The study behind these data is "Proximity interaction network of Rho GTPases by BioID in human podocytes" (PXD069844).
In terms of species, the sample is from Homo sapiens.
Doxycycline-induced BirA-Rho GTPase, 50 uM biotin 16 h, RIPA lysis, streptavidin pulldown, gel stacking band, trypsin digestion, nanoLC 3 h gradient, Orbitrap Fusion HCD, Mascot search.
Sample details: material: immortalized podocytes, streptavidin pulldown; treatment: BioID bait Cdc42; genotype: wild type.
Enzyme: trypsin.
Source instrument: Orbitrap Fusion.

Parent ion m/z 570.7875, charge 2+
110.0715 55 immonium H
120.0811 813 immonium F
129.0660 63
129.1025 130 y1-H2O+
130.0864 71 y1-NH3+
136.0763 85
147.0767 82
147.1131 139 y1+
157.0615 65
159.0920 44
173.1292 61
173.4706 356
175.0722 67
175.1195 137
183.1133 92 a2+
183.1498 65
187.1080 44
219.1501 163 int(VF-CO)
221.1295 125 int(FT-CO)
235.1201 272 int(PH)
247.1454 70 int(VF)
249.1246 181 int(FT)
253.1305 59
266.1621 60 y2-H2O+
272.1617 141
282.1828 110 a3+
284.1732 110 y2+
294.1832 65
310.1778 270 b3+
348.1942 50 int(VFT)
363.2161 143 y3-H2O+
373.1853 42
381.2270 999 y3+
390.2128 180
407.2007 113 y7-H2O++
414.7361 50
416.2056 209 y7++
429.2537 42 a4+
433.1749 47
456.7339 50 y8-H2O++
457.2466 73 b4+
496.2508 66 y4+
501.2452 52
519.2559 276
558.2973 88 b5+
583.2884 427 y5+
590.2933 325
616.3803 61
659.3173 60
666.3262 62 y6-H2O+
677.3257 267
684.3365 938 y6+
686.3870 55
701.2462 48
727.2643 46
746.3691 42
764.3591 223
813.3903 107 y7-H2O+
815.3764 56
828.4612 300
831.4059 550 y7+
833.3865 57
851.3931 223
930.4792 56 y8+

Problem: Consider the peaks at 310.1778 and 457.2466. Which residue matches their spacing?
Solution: The interval measures 147.0688 and matches phenylalanine (F), residue mass 147.0684.

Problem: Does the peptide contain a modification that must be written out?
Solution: Yes: cyclisation to pyroglutamate on the N-terminus.

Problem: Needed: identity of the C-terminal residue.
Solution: K, lysine.

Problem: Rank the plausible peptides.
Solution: (-17.03)-QVVFTSDPHK 0.99